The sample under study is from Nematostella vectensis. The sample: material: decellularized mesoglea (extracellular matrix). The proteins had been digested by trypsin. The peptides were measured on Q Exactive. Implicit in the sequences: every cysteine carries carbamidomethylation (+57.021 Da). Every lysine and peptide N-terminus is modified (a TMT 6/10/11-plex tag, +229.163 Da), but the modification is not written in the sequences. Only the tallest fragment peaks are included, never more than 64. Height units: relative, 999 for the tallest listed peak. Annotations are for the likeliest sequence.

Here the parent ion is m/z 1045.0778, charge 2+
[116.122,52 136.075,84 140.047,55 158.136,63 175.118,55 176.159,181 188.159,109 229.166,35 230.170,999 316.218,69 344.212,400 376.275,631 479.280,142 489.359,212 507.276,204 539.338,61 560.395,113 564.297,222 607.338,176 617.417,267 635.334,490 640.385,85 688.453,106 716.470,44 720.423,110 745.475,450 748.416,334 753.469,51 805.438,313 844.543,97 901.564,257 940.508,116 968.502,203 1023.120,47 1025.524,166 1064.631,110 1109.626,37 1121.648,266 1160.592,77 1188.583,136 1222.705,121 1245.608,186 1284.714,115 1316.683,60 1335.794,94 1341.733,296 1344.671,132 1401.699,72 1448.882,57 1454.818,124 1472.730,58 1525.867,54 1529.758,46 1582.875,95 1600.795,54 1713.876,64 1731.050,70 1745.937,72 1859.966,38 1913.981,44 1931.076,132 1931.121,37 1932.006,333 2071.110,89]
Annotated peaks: 136.075 imm(Y), 230.170 cleaved tag, 316.218 a1, 344.212 b1, 376.275 y1, 479.280 a2, 489.359 y2, 507.276 b2, 560.395 y3, 564.297 b3, 607.338 a4, 617.417 y4, 635.334 b4, 688.453 y5, 720.423 a5, 745.475 y6, 748.416 b5, 805.438 b6, 844.543 y7, 901.564 y8, 940.508 a7, 968.502 b7, 1025.524 b8, 1064.631 y9, 1121.648 y10, 1160.592 a9, 1188.583 b9, 1245.608 b10, 1284.714 y11, 1316.683 a11, 1341.733 y12, 1344.671 b11, 1401.699 b12, 1454.818 y13, 1472.730 b13, 1525.867 y14, 1529.758 b14, 1582.875 y15, 1600.795 b15, 1713.876 b16, 1745.937 y16
Top hit: NYGALGYGYGVGAGALK [0.99]
Formula: C91[13C]8H151N21[15N]2O26; Precursor error: +0.0 ppm; Source protein: Cysteine and glycine-rich protein (muscle Lim 1.2, I2G9D7); Residues: 170-186; Protein's organism: Nematostella vectensis; Precursor neutral mass: 2088.141 Da; Residues the ladder does not order: none